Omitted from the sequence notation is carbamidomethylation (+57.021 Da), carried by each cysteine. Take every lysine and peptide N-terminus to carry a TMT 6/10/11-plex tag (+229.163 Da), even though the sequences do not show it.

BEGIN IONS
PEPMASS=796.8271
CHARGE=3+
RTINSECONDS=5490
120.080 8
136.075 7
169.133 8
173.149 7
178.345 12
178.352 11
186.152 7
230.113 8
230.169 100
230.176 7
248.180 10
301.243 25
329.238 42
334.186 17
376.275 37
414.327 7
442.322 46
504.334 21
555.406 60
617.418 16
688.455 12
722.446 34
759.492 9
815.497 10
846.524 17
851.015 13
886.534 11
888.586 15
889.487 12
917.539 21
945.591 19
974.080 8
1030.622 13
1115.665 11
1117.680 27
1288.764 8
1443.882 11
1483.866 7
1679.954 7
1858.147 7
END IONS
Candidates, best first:
- VILPPRPVLNDVSAALQK (firm)
PTMs: only the fixed ones
Calculated mass: 2387.4670 Da
Error: -3.1 ppm
Share of listed intensity explained: 77%
Cleavages seen: 11 of 17
Fragment annotation:
| m/z | ion |
|---|---|
| 230.113 | internal-SAA |
| 230.169 | tag ion |
| 301.243 | a_1 |
| 329.238 | b_1 |
| 376.275 | y_1 |
| 414.327 | a_2 |
| 442.322 | b_2 |
| 504.334 | y_2 |
| 555.406 | b_3 |
| 617.418 | y_3 |
| 688.455 | y_4 |
| 722.446 | b_11^2 |
| 759.492 | y_5 |
| 815.497 | b_13^2 |
| 846.524 | y_6 |
| 851.015 | b_14^2 |
| 886.534 | b_15^2 |
| 888.586 | b_6-17 |
| 917.539 | y_15^2 |
| 945.591 | y_7 |
| 974.080 | y_16^2 |
| 1030.622 | y_17^2 |
| 1443.882 | b_11 |
| 1483.866 | y_12 |

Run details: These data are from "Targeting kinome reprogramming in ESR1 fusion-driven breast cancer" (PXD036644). Species listed for the study: Homo sapiens and Mus musculus. Experimental condition: material: patient-derived xenograft tumor; clinical group: ER-positive breast cancer; fraction: 04. For digestion, trypsin was used. Mass spectrometer: LTQ Orbitrap. Fragmentation method: HCD.